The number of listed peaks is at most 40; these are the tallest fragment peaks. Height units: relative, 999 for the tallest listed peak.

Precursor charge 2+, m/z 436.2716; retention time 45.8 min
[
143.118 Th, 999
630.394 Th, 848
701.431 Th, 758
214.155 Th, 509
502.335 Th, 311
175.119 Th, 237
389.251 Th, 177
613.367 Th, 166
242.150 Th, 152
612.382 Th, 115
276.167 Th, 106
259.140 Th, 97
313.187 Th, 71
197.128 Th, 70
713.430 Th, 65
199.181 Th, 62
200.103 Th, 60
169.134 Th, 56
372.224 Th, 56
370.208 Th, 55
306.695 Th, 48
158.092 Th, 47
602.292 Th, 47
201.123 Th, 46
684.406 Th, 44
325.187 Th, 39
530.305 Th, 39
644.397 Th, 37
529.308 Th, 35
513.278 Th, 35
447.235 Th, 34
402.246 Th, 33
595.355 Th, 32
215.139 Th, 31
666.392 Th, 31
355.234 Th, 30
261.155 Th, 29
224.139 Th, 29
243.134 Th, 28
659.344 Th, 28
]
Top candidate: [Carbamidomethyl]-LAQLITR, 0.45 / [Carbamidomethyl]-LAQIITR, 0.45
These differ only by I and L, which have the same mass.
Explained peaks under the best match:
a1+ 143.118
y1-NH3+ 158.092
y1+ 175.119
IT-H2O internal 197.128
AQ internal 200.103
a2+ 214.155
IT internal 215.139
b2-H2O+ 224.139
b2+ 242.150
y2-NH3+ 259.140
y2+ 276.167
y5-H2O++ 306.695
AQL internal 313.187
QLI internal 355.234
b3+ 370.208
y3-NH3+ 372.224
y3+ 389.251
y4+ 502.335
y5-H2O+ 612.382
y5-NH3+ 613.367
y5+ 630.394
y6-NH3+ 684.406
y6+ 701.431

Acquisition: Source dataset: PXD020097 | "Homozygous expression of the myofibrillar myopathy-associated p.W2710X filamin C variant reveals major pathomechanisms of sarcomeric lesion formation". Source species: Mus musculus. Sample details: material: soleus muscle fiber sarcoplasm, laser-microdissected; extract: tryptic digest. The digest was prepared with trypsin. Instrument = Q Exactive.